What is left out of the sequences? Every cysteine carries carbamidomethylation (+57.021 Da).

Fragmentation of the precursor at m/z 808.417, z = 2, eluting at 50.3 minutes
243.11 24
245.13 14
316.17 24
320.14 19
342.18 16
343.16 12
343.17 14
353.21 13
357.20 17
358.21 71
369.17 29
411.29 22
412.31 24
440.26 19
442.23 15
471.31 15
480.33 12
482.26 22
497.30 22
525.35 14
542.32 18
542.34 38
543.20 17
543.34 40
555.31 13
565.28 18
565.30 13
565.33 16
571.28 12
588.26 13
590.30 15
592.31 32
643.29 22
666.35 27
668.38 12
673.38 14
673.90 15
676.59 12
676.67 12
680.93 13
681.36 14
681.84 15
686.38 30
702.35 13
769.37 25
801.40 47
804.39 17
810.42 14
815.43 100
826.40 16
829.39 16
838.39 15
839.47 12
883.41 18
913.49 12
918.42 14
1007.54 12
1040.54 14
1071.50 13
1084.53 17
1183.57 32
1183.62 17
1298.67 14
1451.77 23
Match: MLILASGEPGDVITAE
Conf.: 99%
Runners-up: nothing close
PTMs: none; Monoisotopic mass: 1614.8175 Da; Source protein: Nitrogen assimilation regulatory protein ntrX (ntrX, A0A0H3C963); Organism: Caulobacter vibrioides; Neutral mass: 1614.819 Da; Cleavage: one end was not made by the enzyme; Order not fixed by the main ion series: M1-L2, S6-G7, P9-D11, T14-E16
Fragment ions: {"b2": 245.13, "y3": 320.14, "b3": 358.21, "int LILA": 411.29, "b4": 471.31, "int PGDVI": 482.26, "b5": 542.34, "b7-H2O": 668.38, "b7": 686.38, "y8": 801.40, "b8": 815.43, "b11": 1084.53, "b12": 1183.62}

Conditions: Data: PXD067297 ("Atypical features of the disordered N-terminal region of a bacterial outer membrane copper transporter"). The sample was sourced from Caulobacter vibrioides NA1000. The sample: strain: NA1000; medium: PYE. Proteins were digested with trypsin. Instrument: timsTOF Pro.